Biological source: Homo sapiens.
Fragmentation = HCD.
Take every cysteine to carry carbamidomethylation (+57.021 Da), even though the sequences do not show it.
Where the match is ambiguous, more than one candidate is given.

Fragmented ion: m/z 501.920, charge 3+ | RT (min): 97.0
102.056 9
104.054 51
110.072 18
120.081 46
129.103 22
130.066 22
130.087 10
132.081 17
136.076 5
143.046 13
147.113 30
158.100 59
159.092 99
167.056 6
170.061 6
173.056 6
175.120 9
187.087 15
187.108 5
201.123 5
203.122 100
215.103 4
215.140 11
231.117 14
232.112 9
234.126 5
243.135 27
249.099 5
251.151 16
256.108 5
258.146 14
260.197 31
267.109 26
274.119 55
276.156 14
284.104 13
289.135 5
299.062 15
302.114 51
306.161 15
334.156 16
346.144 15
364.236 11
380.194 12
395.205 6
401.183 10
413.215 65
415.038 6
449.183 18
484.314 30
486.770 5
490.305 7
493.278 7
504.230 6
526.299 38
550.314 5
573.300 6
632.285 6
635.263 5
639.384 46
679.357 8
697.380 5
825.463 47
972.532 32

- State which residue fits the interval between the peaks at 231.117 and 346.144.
  The gap is 115.027, which matches aspartate (D), residue mass 115.027.

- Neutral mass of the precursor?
  1502.738 Da = 3 × (m/z − 1.00728).

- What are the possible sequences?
  MVDWFWLIHEK, probability 99%

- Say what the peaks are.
  147.113 y1+; 276.156 y2+; 413.215 y3+; 526.299 y4+; 639.384 y5+; 825.463 y6+; 972.532 y7+; 486.770 y7++; 231.117 b2+; 346.144 b3+; 129.103 y1-H2O+; 130.087 y1-NH3+; 258.146 y2-H2O+; 395.205 y3-H2O+; 203.122 a2+; 187.108 int VD-CO; 215.103 int VD; 249.099 int HE-H2O; 251.151 int IH; 267.109 int HE; 274.119 int DW-CO; 302.114 int DW; 306.161 int WF-CO; 334.156 int WF; 364.236 int LIH; 380.194 int IHE; 401.183 int VDW; 449.183 int DWF; 493.278 int LIHE; 550.314 int WLIH; 635.263 int DWFW; 102.056 immonium E; 104.054 immonium M; 110.072 immonium H; 120.081 immonium F; 159.092 immonium W

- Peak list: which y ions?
  y1, y2, y3, y4, y5, y6 and y7.